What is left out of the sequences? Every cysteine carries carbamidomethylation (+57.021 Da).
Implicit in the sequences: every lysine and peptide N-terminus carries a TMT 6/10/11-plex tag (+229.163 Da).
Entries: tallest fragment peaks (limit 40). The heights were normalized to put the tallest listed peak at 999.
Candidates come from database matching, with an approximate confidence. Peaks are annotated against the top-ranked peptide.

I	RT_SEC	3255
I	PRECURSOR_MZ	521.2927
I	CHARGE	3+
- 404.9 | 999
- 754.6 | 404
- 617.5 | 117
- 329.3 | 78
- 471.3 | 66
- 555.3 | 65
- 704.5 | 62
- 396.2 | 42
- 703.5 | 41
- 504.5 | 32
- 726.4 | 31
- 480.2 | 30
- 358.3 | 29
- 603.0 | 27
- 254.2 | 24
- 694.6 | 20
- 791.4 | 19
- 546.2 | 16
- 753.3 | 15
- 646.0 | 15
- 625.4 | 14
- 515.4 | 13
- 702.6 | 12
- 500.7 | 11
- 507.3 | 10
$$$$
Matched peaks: y3 +GPR (329.3), y5 +PE (555.3), y7²⁺ +PR (404.9), y11²⁺ (603.0), b1 +Q (358.3), b2 +L (471.3), b5 +PGE (754.6), b7²⁺ +PR (504.5), b9²⁺ +PE (617.5), b11²⁺ +GP (694.6), y2-H2O (254.2)
Best hit: QLPGEPRPEGPR
Reliability: 0.99
Alternatives: n/a
Formula: C65[13C]4H113N20[15N]O20 | Theoretical neutral mass: 1560.8575 Da | Explained intensity: 85% | Cleavages seen: 6 of 11 | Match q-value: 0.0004 | Taxon: Paratrimastix pyriformis

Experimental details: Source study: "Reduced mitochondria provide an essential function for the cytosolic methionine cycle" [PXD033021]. Taxonomy: Paratrimastix pyriformis. Proteins were cut into peptides with trypsin. Data were collected with CID fragmentation on Orbitrap Fusion. Fragment m/z values are accurate only to about 0.5.